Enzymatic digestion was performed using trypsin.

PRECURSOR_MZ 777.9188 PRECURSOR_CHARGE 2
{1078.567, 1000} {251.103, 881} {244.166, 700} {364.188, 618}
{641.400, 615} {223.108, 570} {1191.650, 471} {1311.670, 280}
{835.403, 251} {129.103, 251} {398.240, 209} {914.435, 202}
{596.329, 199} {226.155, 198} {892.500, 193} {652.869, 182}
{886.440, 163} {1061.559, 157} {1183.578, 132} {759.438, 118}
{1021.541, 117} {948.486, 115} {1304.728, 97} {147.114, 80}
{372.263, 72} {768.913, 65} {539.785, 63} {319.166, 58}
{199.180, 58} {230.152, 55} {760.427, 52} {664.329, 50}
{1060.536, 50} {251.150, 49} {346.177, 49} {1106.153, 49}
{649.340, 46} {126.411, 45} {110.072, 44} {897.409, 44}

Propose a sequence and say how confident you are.
1. SYLLGENHPATKPK	99%

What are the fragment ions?
110.072 [imm H], 129.103 [y(1)-H2O+], 147.114 [y(1)+], 223.108 [a(2)+], 226.155 [y(2)-H2O+], 230.152 [internal-TK], 244.166 [y(2)+], 251.103 [b(2)+], 346.177 [b(3)-H2O+], 364.188 [b(3)+], 372.263 [y(3)+], 398.240 [internal-PATK], 539.785 [y(10)++], 596.329 [y(11)++], 641.400 [y(6)+], 652.869 [y(12)++], 768.913 [precursor-H2O++], 886.440 [a(8)+], 892.500 [y(8)+], 897.409 [b(8)-NH3+], 914.435 [b(8)+], 1021.541 [y(9)+], 1078.567 [y(10)+], 1183.578 [b(11)+], 1191.650 [y(11)+], 1304.728 [y(12)+], 1311.670 [b(12)+]

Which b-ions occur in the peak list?
b2, b3, b8, b11 and b12.

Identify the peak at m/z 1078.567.
m/z 1078.567 = y(10)+; the last 10 residues (GENHPATKPK), charge 1+.

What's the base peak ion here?
At m/z 1078.567: y(10)+, corresponding to the last 10 residues (GENHPATKPK), charge 1+.

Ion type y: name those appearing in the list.
y1, y2, y3, y6, y8, y9, y10, y11 and y12.